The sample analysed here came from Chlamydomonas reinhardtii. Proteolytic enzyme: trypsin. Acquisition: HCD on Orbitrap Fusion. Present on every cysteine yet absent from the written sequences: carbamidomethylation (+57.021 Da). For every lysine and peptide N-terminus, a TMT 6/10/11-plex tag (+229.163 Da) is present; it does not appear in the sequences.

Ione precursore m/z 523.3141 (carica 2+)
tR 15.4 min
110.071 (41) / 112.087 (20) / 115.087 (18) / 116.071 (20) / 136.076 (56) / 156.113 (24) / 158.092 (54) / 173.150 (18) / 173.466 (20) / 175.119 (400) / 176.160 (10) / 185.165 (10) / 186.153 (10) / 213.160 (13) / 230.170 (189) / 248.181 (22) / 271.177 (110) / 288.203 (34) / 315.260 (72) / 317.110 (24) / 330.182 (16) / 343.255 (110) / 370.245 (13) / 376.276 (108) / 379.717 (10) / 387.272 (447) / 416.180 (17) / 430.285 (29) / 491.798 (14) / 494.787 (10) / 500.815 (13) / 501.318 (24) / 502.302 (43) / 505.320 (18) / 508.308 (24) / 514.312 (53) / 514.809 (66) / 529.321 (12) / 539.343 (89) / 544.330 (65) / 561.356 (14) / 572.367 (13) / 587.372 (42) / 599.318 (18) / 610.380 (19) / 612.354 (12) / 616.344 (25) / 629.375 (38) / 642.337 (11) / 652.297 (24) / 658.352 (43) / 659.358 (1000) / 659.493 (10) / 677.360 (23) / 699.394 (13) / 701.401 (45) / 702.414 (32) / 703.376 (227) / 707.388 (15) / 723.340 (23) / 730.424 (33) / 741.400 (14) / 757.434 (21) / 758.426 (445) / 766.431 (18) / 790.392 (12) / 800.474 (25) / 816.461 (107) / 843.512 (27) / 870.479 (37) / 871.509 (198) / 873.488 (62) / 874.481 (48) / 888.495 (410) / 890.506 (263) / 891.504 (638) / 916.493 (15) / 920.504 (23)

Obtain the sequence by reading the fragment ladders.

For the precursor at m/z 523.3141 in charge state 2+, the neutral mass is 1044.614 Da.

y series (read from the C-terminus; start 19.018, water plus a proton):
y1 175.119: +156.101 = R
y2 288.203: +113.084 = L/I
y3 387.272: +99.069 = V
y4 502.302: +115.030 = D
y5 616.344: +114.042 = N
y6 703.376: +87.032 = S
Last y ion to MH+: 342.24 = L/I with the terminal +229.16

b ladder from the N-terminus, baseline proton = 1.007:
b1 343.255: +342.248 = L/I with the terminal +229.16
b2 430.285: +87.030 = S
b3 544.330: +114.045 = N
b4 659.358: +115.028 = D
b5 758.426: +99.068 = V
b6 871.509: +113.083 = L/I
Gap from the last b ion to MH+ - H2O: 156.10 = R

Spectrum assigned to ISNDVLR (calc. 1044.613 Da). The ladders do not distinguish L from I.

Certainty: 99%
Explained peaks:
112.087	immonium R-NH3
158.092	y1-NH3
175.119	y1
185.165	VL-CO internal
213.160	VL internal
230.170	tag ion
271.177	y2-NH3
288.203	y2
315.260	a1
317.110	SND internal
343.255	b1
370.245	y3-NH3
387.272	y3
416.180	SNDV internal
430.285	b2
502.302	y4
514.312	p-H2O++
514.809	p-H2O++ 13C
544.330	b3
599.318	y5-NH3
616.344	y5
659.358	b4
703.376	y6
741.400	b5-NH3
758.426	b5
843.512	a6
871.509	b6